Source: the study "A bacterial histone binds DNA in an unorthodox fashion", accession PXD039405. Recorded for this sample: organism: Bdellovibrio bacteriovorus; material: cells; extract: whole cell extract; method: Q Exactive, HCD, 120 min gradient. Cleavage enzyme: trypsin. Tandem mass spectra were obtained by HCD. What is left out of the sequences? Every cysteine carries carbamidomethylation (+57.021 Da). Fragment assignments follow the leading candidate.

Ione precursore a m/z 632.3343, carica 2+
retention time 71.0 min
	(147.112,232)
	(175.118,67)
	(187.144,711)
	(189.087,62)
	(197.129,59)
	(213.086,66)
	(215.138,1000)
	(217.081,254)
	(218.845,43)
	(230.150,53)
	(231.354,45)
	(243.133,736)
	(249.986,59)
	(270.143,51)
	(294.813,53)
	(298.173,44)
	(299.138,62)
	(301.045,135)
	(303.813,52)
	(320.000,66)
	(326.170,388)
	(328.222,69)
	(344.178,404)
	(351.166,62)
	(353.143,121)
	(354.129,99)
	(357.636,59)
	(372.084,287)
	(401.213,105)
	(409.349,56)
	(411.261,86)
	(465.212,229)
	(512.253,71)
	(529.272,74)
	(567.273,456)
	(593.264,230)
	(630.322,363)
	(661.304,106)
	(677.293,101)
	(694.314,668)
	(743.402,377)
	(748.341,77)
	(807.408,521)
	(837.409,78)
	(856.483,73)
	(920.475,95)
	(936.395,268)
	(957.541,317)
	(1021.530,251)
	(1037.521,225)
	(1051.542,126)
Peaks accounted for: y1 +K (147.112), y3 +GM[Oxidation] (351.166), y4 +N (465.212), y5 +Q (593.264), y6 +T (694.314), y7 +L (807.408), y8 +L (920.475), y9 +T (1021.530), b2 +LE (243.133), b3 +T (344.178), y2-CH4SO (230.150), y4-CH4SO (401.213), y5-CH4SO (529.272), y6-NH3 (677.293), y7-CH4SO (743.402), y8-CH4SO (856.483), y10-NH3²⁺ (567.273), b3-H2O (326.170), a2 (215.138), internal TLL (328.222)
Peptide matches:
  LETLLTQNGM[Oxidation]K - 99%
Calculated mass: 1262.6540 Da
Share of listed intensity explained: 60%
Cleavages seen: 8 of 10
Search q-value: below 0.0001
From protein: Serine esterase (B9G79_03320, A0A1Z3N5J1)
Organism: Bdellovibrio bacteriovorus
Order taken from the database: L1-E2, G9-M10